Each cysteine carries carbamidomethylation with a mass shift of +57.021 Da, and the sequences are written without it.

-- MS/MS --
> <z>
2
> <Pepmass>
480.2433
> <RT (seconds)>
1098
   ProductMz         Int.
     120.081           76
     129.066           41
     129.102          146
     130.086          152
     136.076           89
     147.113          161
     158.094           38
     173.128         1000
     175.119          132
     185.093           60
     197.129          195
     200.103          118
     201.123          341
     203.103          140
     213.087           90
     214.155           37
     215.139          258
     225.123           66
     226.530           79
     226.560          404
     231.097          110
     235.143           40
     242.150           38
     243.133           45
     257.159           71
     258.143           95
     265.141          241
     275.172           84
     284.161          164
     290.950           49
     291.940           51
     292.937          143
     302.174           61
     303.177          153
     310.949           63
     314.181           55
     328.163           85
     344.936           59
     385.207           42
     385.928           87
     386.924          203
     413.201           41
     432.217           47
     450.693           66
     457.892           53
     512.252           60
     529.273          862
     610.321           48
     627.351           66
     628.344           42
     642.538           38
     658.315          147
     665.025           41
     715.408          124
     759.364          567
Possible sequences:
1) SLTEPEAGR: 99%
Modified residues: none; Elemental formula: C39H66N12O16; Monoisotopic mass: 958.4720 Da; Backbone bonds with an ion: 6 of 8; Observed mass: 958.472 Da; Residues whose order the peaks leave open: S1-L2, A7-G8
Matched peaks:
internal AG 129.066
y1-NH3 158.094
a2 173.128
y1 175.119
internal LT-H2O 197.129
b2 201.123
internal TE-CO 203.103
internal TE-H2O 213.087
internal LT 215.139
internal TE 231.097
y5²⁺ 265.141
b3-H2O 284.161
b3 302.174
y3 303.177
b4-H2O 413.201
y4 432.217
y5-NH3 512.252
y5 529.273
y6 658.315
y7 759.364

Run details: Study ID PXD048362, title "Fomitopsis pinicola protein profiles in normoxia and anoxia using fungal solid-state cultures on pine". This one is from Fomitopsis pinicola. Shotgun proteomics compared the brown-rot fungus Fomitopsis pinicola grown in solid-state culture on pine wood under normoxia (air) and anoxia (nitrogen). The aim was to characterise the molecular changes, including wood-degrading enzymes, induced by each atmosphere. Proteolytic enzyme: trypsin. Source instrument: Orbitrap Exploris 480.